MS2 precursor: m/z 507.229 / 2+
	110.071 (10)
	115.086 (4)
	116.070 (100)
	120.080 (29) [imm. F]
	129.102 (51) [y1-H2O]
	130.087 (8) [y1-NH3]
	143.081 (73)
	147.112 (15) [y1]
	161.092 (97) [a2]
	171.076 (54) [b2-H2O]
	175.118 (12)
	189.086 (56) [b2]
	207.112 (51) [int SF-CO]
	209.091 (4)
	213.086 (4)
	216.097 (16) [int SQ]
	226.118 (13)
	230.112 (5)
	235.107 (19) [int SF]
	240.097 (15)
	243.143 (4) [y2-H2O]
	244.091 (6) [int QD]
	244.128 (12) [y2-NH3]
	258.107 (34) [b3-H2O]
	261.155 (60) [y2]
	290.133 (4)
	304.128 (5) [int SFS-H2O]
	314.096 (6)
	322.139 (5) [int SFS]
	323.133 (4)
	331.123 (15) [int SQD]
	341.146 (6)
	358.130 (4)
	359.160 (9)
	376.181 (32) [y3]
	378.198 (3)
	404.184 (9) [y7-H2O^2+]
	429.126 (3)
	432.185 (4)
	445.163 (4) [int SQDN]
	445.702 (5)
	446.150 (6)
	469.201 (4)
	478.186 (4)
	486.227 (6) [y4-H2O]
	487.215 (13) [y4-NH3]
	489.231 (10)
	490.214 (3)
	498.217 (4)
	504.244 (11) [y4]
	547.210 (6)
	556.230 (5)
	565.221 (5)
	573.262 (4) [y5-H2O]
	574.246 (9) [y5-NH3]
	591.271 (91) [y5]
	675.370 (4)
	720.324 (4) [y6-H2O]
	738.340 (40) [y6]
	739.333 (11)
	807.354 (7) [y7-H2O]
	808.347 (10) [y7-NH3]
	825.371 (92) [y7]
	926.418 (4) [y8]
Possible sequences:
1) STSFSQDNK (99%)
Modifications: none | Bond coverage: 8 of 8 | Precursor neutral mass: 1012.443 Da | Residues the ladder does not order: none

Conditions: The protein sample was treated with trypsin for digestion. Precursors were fragmented using HCD; instrument: Orbitrap Exploris 480.